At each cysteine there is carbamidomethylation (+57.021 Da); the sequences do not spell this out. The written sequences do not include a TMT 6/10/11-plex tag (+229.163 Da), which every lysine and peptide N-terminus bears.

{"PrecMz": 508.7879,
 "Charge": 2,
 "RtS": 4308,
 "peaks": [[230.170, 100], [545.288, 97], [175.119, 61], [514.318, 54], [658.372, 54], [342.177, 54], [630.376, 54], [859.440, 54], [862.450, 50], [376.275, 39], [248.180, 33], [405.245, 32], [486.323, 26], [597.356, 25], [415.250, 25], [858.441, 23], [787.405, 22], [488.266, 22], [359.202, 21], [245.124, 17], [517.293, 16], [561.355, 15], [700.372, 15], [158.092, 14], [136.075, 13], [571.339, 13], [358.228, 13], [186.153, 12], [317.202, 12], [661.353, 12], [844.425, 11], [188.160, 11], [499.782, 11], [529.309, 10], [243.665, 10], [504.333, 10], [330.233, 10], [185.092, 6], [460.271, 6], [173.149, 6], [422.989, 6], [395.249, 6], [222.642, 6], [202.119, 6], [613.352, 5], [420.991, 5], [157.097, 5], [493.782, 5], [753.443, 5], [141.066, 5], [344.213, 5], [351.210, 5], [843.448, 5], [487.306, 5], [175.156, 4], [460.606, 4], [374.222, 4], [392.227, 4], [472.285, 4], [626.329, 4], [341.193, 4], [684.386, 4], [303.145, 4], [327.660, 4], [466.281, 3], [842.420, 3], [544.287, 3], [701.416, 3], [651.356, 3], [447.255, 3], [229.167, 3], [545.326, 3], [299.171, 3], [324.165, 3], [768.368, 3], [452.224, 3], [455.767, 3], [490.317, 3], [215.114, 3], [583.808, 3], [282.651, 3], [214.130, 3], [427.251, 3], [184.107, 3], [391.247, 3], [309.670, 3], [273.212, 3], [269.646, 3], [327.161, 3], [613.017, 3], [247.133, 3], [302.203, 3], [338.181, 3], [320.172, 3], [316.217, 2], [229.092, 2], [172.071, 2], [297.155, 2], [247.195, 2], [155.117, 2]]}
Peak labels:
158.092	y(1)-NH3
175.119	y(1)
229.092	internal-GNG
230.170	whole tag
245.124	y(2)-NH3
317.202	b(1)
341.193	y(3)-H2O
342.177	y(3)-NH3
359.202	y(3)
374.222	b(2)
460.271	a(3)
472.285	y(4)
488.266	b(3)
499.782	precursor-H2O^2
517.293	a(4)
529.309	y(5)
545.288	b(4)
626.329	y(6)-NH3
630.376	a(5)
658.372	b(5)
700.372	y(7)
Candidate: SGNGIPSR, probability 0.98
PTMs: only the fixed ones | Formula: C39[13C]4H74N13[15N]O14 | Monoisotopic mass: 1015.5613 Da | Precursor mass error: -0.1 ppm | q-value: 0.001 | From protein: Ubiquitin conjugation factor E4 A (UBE4A, Q14139) | Position in protein: 105-112 | Precursor neutral mass: 1015.561 Da | Stretches of unproven order: P6-S7

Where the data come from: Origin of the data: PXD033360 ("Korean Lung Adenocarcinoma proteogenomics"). Organism(s): Homo sapiens. Sample details: material: lung tissue; clinical group: never-smoker lung adenocarcinoma without EGFR or ALK alteration; extract: tryptic peptides, high-pH reversed-phase fraction, global proteome; fraction: 2. The protease used was trypsin. Fragmentation was carried out by HCD, with Q Exactive as the instrument.